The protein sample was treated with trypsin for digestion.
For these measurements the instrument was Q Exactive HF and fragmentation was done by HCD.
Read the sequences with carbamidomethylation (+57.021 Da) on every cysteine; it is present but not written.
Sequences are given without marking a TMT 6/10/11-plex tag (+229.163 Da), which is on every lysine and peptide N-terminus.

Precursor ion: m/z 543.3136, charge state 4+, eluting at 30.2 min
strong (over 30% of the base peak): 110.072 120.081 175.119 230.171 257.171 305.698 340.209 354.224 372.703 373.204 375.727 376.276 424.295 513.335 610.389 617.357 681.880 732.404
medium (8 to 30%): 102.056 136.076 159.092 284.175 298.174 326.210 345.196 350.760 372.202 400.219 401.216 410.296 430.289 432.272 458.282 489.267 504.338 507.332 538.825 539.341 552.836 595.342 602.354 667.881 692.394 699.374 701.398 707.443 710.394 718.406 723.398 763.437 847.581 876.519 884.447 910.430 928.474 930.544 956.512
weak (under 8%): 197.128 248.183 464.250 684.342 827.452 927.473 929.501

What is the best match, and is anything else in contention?
KLFPCEETPPHK
Posterior probability: 99%

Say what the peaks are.
376.276 is y1; 513.335 is y2; 257.171 is y2(2+); 610.389 is y3; 305.698 is y3(2+); 707.443 is y4; 354.224 is y4(2+); 350.760 is b2(2+); 847.581 is b3; 424.295 is b3(2+); 552.836 is b5(2+); 617.357 is b6(2+); 681.880 is b7(2+); 732.404 is b8(2+); 723.398 is b8-18(2+); 102.056 is E immonium; 110.072 is H immonium; 120.081 is F immonium; 230.171 is intact tag

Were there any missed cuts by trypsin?
Yes: after K1 (1 in all).

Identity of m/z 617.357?
Ion b6(2+) is the peak at m/z 617.357: the first 6 residues (KLFPCE), charge 2+.